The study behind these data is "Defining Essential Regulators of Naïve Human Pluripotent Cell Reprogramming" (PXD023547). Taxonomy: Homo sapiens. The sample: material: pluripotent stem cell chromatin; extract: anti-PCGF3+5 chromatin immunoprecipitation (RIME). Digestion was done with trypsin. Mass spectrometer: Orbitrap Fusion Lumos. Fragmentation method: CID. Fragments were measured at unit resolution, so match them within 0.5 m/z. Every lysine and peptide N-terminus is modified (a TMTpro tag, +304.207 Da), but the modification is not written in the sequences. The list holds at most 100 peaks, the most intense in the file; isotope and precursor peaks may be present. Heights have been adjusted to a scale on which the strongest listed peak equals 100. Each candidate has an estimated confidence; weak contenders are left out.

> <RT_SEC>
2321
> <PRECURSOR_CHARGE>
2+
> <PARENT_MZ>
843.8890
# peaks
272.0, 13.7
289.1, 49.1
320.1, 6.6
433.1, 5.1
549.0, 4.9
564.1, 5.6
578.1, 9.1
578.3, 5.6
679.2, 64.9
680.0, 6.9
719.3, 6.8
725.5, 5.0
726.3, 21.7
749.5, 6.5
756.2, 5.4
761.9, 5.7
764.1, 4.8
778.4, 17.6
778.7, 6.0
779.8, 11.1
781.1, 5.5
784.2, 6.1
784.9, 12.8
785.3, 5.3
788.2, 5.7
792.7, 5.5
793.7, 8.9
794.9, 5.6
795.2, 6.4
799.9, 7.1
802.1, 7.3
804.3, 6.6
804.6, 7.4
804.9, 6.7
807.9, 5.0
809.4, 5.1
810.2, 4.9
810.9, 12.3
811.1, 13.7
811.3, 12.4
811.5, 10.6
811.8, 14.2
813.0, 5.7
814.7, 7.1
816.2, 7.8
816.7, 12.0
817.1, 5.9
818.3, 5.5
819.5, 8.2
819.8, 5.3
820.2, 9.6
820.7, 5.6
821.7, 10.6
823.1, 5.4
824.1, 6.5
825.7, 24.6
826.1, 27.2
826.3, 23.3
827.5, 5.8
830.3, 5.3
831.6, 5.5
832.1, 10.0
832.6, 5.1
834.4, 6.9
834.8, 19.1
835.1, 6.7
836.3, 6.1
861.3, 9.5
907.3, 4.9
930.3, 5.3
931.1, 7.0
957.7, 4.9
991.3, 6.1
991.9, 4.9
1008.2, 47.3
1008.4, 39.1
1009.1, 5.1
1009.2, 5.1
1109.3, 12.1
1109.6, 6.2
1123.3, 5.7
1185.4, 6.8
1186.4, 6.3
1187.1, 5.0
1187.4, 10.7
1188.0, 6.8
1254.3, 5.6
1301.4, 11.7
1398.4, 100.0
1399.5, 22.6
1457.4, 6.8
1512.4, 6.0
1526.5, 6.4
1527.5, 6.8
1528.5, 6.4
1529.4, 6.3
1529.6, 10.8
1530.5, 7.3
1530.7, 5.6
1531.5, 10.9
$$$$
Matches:
* QMDFPGESSN(deam)NR - 0.99
Chemical formula: C63[13C]7H108N18[15N]2O26S; Calculated monoisotopic mass: 1685.7640 Da; Intensity explained: 38%; Bonds covered: 8 of 11; Protein's organism: Homo sapiens; Precursor neutral mass: 1685.763 Da
Annotated peaks: b10 at 1398.4, b3 at 679.2, y2 at 289.1, y9 at 1008.2, b4 at 826.1, b10 isotope at 1399.5, parent-H2O++ at 834.8, y2-NH3 at 272.0, b7 at 1109.3, y8 at 861.3, y5 at 578.1, y9-NH3 at 991.3, b11 at 1512.4, y10 at 1123.3, b2 at 564.1, y11 at 1254.3, b1 at 433.1, y7 at 764.1